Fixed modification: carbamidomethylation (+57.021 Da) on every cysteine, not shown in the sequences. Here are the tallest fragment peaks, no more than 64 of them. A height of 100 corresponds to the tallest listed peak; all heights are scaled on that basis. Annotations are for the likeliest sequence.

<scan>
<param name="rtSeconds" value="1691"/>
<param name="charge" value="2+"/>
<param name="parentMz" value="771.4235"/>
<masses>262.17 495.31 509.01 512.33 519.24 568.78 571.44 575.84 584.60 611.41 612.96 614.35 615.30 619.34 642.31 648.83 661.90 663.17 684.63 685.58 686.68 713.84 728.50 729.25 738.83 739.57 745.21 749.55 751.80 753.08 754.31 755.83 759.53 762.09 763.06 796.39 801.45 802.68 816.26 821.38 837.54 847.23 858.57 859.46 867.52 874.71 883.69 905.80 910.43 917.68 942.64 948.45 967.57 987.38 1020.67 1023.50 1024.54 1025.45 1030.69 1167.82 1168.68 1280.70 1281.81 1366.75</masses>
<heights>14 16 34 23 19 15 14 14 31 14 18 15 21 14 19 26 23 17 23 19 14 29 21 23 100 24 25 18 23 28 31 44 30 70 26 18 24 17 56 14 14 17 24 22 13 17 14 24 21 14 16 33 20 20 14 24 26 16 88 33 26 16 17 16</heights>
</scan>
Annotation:
762.09 precursor-H2O++
755.83 y7
1167.82 b11
584.60 b11++
648.83 y12++
1168.68 b11 M+1
858.57 b8
684.63 y6
642.31 b6-NH3
1280.70 b12
883.69 y8
262.17 y2
Top candidate: DMANQVKAPLVLKD
Probability correct: 99%
Modified residues: none | Monoisotopic mass: 1540.8283 Da | Precursor mass error: +2.7 ppm | Explained intensity: 22% | Backbone bonds with an ion: 6 of 13 | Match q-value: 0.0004 | Source protein: Parkinson disease protein 7 homolog (Park7, O88767) | Protein positions: 176-189 | Taxon: Rattus norvegicus | Precursor neutral mass: 1540.832 Da | Order taken from the database: D1-M2, A3-V6, P9-V11, K13-D14

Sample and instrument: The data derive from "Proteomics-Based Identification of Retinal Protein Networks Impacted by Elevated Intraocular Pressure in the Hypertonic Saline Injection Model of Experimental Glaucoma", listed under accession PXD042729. Sample from Rattus norvegicus. Sample details: strain: Brown Norway; material: retina; health: ocular hypertension; treatment: hypertonic saline episcleral vein injection; time: 3 weeks after ocular hypertension. Cleavage enzyme: trypsin. MS/MS acquired on LTQ Orbitrap Velos. Low-resolution MS/MS; allow 0.5 m/z on fragment masses.